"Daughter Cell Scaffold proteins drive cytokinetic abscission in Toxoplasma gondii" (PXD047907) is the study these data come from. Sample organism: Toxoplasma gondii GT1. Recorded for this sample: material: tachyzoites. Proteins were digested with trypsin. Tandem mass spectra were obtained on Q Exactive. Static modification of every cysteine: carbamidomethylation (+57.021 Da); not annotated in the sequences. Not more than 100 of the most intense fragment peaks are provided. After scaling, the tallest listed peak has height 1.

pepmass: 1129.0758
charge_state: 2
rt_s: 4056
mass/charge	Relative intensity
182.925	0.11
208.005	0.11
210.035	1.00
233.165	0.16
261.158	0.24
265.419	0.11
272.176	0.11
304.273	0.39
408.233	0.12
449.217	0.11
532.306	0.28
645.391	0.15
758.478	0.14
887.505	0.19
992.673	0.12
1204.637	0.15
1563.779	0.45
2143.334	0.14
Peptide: IFFATNPFDWMELISLQGK
Certainty: probable
Alternative assignments: none in contention
Modified residues: none
Molecular formula: C108H157N23O28S
Share of listed intensity explained: 39%
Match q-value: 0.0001
Protein match: Ribonucleoside-diphosphate reductase small subunit (TGGT1_207060, S7W4X7)
Protein positions: 342-360
Species: Toxoplasma gondii
Neutral mass: 2256.137 Da
Order not fixed by the main ion series: I1-F2, F3-N6, P7-D9, W10-E12, S15-K19
Explained peaks:
233.165 a2
261.158 b2
532.306 y5
645.391 y6
758.478 y7
1204.637 y10
1563.779 y13